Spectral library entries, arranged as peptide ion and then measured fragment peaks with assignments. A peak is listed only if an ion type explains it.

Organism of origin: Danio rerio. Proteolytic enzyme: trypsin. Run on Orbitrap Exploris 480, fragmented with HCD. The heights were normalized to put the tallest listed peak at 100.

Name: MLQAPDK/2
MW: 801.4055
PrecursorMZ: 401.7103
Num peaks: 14
129.102 24 y1-H2O
130.087 10 y1-NH3
147.113 22 y1
217.137 100 a2
245.134 10 b2
262.139 9 y2
341.183 11 y3-H2O
359.193 80 y3
373.186 6 b3
430.230 36 y4
540.277 18 y5-H2O
541.262 42 y5-NH3
558.288 28 y5
671.373 34 y6
Confidence: secure, 99%

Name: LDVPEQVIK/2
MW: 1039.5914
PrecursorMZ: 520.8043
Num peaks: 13
129.103 10 y1-H2O
147.112 8 y1
201.124 22 a2
229.119 53 b2
355.162 26 internal-PEQ
357.215 22 y6 2+
454.231 32 internal-VPEQ
487.325 8 y4
567.317 12 internal-PEQVI
616.372 8 y5
713.420 100 y6
812.491 16 y7
927.517 17 y8
Confidence: secure, 99%

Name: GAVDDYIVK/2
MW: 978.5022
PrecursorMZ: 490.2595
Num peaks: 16
129.066 44 b2
129.102 86 y1-H2O
130.086 33 y1-NH3
136.076 58 imm Y
147.113 56 y1
228.134 57 b3
229.154 50 y2-NH3
246.182 27 y2
286.140 25 internal-AVD
343.162 24 b4
394.123 43 internal-DDY
493.193 18 internal-VDDY
507.208 27 internal-DDYI
637.352 28 y5
752.387 100 y6
851.450 32 y7
Confidence: secure, 98%